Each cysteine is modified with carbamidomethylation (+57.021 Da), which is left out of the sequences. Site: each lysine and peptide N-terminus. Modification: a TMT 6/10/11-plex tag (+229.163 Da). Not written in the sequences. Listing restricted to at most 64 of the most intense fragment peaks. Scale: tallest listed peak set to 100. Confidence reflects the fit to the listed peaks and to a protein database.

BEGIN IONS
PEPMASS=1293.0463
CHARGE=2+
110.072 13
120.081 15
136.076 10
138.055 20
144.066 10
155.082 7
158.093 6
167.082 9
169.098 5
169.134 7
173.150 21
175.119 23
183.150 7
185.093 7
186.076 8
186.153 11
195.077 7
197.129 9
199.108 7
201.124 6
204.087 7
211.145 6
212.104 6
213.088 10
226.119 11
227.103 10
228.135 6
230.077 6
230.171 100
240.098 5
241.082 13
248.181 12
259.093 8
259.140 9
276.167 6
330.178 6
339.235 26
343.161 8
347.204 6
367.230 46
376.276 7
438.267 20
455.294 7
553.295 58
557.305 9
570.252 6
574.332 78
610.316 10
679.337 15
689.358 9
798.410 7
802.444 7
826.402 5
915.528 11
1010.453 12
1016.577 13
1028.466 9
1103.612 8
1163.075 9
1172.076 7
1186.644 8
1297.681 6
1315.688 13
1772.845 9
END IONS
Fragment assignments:
- y1 +R, 175.119
- y2 +T, 276.167
- y3 +A, 347.204
- y5 +NL, 574.332
- y6 +D, 689.358
- y7 +L, 802.444
- y8 +I, 915.528
- y9 +T, 1016.577
- b1 +H, 367.230
- b2 +A, 438.267
- b3 +D, 553.295
- b4 +G, 610.316
- y1-17, 158.093
- y2-17, 259.140
- y3-17, 330.178
- y5-17, 557.305
- b5-18, 679.337
- b6-18, 826.402
- b8-98, 1028.466
- a1, 339.235
- NL internal, 228.135
- DN internal, 230.077
- LDN internal, 343.161
- H immonium, 110.072
- F immonium, 120.081
- whole tag, 230.171
Peptide call: HADGSFS(ph)DEM(ox)S(ph)TILDNLATR
Est. probability: 35%
Next best: HADGS(ph)FSDEM(ox)S(ph)TILDNLATR (confidence 35%); HADGS(ph)FS(ph)DEM(ox)STILDNLATR (confidence 25%)
These differ only in where the modification sits.
Protein match: Pro-glucagon (Gcg, P55095) | Residues: 146-165 | Neutral mass: 2584.078 Da

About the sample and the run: Sample source (organism): Mus musculus.